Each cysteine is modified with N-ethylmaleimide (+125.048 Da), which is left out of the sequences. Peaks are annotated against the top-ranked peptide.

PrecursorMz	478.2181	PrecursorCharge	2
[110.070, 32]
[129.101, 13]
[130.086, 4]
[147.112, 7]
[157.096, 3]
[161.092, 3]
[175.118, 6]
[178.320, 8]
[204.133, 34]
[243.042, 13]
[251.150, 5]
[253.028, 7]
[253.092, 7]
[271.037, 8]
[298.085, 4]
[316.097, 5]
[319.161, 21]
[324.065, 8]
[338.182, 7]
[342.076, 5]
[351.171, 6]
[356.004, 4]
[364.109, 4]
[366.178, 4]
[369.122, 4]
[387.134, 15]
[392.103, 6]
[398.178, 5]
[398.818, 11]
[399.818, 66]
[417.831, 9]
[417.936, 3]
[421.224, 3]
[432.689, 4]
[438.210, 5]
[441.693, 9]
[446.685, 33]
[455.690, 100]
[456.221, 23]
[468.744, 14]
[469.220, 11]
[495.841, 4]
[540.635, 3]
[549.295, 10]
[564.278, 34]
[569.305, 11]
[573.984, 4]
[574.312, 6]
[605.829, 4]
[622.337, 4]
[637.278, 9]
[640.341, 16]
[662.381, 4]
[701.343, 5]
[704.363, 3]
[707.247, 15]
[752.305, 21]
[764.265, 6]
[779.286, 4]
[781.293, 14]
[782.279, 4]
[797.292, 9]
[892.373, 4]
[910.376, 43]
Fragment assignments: 147.11 = y1; 204.13 = y2; 319.16 = y3; 456.22 = y4; 569.31 = y5; 640.34 = y6; 316.10 = b2; 387.13 = b3; 637.28 = b5; 752.31 = b6; 129.10 = y1-18; 130.09 = y1-17; 438.21 = y4-18; 622.34 = y6-18; 298.09 = b2-18; 369.12 = b3-18; 366.18 = LHD internal; 110.07 = immonium H
Best candidate: CSALHDGK
Estimated confidence: 99%
Other candidates: none
Theoretical neutral mass: 954.4229 Da | Precursor error: -1.3 ppm | Share of listed intensity explained: 30% | Measured neutral mass: 954.422 Da | Order not fixed by the main ion series: C1-S2

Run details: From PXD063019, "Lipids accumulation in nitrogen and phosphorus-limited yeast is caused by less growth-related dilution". Organisms in this study: Yarrowia lipolytica and Rhodotorula toruloides. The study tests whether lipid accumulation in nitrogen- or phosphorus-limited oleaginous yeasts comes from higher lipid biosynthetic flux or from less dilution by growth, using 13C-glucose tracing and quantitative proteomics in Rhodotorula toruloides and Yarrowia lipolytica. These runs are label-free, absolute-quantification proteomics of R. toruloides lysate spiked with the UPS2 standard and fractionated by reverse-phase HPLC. Sample details: strain: IFO0880; material: cells; method: label-free data-dependent acquisition, Orbitrap Fusion Lumos. Digestion protease: trypsin. Fragmentation type: HCD.